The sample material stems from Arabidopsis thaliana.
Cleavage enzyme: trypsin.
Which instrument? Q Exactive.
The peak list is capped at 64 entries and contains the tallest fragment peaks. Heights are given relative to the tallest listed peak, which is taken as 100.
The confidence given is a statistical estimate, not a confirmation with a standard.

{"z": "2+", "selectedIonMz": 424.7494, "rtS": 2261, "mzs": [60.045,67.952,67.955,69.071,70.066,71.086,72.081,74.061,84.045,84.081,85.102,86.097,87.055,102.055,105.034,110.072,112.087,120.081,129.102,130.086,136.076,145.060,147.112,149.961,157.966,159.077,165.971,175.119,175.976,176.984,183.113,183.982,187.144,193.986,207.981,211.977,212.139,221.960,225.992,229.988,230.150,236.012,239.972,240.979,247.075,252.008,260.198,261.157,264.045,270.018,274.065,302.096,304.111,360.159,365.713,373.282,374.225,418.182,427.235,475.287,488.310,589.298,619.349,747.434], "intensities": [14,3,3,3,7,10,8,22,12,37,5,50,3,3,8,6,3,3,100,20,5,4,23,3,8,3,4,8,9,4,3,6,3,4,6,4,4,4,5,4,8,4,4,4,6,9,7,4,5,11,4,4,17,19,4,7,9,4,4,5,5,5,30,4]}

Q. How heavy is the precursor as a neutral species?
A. Computed: 847.484 Da. Method: (m/z − 1.00728) × 2.

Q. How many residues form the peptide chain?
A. The peptide is 7 residues long.

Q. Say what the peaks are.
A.
y1 +K	147.112
y2 +I	260.198
y3 +L	373.282
y4 +D	488.310
y5 +M	619.349
y6 +K	747.434
y6++	374.225
b2 +TK	230.150
b5 +MDL	589.298
y1-H2O	129.102
y1-NH3	130.086
y6-NH3++	365.713
b2-H2O	212.139
a1	74.061
int MDL	360.159
immonium K-NH3	84.081
immonium L/I	86.097

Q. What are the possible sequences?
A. TKMDLIK [firm]

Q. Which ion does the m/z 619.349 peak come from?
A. The ion y5 accounts for m/z 619.349: the last 5 residues (MDLIK), charge 1+.

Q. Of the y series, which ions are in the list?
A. y1, y2, y3, y4, y5 and y6.

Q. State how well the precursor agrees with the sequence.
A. The calculated value is m/z 424.7491, and the resulting error is +0.6 ppm.

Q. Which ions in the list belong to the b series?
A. b2 and b5.